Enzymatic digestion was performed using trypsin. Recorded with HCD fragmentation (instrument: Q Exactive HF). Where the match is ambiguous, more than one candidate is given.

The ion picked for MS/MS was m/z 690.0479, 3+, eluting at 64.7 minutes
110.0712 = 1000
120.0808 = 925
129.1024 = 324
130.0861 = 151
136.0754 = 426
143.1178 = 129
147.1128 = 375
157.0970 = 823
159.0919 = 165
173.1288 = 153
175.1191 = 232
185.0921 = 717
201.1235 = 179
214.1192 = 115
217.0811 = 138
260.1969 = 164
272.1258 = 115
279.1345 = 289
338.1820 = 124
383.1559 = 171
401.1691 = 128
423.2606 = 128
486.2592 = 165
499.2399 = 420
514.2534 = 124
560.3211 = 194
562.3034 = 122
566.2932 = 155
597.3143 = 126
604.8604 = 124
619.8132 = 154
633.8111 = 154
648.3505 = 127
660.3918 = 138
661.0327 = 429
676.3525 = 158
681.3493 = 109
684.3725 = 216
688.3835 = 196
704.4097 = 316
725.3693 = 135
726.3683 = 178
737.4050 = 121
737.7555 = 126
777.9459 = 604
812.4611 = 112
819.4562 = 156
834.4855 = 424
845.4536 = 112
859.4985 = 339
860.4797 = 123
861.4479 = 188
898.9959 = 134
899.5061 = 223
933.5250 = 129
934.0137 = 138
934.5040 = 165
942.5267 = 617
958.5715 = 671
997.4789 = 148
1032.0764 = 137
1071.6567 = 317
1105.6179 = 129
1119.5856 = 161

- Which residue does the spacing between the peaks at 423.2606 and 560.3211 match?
  The observed gap, 137.0605, agrees with the residue mass of histidine (H), 137.0589.

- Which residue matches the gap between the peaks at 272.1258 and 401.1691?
  The distance between the peaks is 129.0433, which fits the residue mass of glutamate (E), 129.0426.

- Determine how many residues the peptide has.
  The peptide is 18 residues long.

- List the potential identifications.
  SPSELFAQHIVSIVHYIK
Confidence: firm
Alternatives: none

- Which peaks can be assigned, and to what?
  {"110.0712": "imm(H)", "120.0808": "imm(F)", "129.1024": "y1-H2O", "130.0861": "y1-NH3", "136.0754": "imm(Y)", "147.1128": "y1", "157.0970": "a2", "173.1288": "internal SI-CO", "185.0921": "b2", "201.1235": "internal SI", "217.0811": "internal SE", "260.1969": "y2", "272.1258": "b3", "383.1559": "b4-H2O", "401.1691": "b4", "423.2606": "y3", "486.2592": "a5", "499.2399": "b9++", "514.2534": "b5", "560.3211": "y4", "604.8604": "y10++", "661.0327": "y17+++", "684.3725": "precursor-NH3+++", "704.4097": "y12++", "777.9459": "y13++", "834.4855": "y14++", "859.4985": "y7", "898.9959": "y15++", "933.5250": "y16-H2O++", "934.0137": "y16-NH3++", "942.5267": "y16++", "958.5715": "y8", "997.4789": "b9", "1071.6567": "y9"}